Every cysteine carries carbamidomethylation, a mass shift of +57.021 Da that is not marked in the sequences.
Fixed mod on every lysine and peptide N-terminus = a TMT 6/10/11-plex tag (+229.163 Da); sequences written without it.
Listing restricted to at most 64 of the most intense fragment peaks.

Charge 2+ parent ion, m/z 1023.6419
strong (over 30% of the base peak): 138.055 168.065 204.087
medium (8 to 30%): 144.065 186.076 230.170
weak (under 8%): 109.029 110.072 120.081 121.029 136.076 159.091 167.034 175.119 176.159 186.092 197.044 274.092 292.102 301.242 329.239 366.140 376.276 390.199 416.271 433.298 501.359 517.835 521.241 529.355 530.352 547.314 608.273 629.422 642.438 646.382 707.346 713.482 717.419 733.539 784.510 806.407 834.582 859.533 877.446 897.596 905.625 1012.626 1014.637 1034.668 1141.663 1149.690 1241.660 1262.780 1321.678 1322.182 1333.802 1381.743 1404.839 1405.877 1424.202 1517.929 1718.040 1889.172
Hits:
#1 VSLLAAIDEATKK (confidence 99%)
Mass error: -0.6 ppm
Explained intensity: 21%
Backbone bonds with an ion: 12 of 12
Source protein: Apolipoprotein A-I (APOA1, P02648)
Location: 250-262
Protein's organism: Canis lupus
Interpreted peaks:
- 376.28: y1
- 733.54: y2
- 834.58: y3
- 905.63: y4
- 1034.67: y5
- 1149.69: y6
- 1262.78: y7
- 1333.80: y8
- 1404.84: y9
- 1517.93: y10
- 1718.04: y12
- 859.53: y12^2+
- 329.24: b1
- 416.27: b2
- 529.36: b3
- 642.44: b4
- 713.48: b5
- 784.51: b6
- 897.60: b7
- 1012.63: b8
- 1141.66: b9
- 301.24: a1
- 501.36: a3
- 1014.64: p-18^2+
- 230.17: intact tag

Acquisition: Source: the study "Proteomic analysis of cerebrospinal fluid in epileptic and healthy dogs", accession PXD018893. Sampled organism(s): Canis lupus familiaris. Recorded for this sample: material: cerebrospinal fluid. Proteins were subjected to digestion with trypsin. Measured on Q Exactive Plus.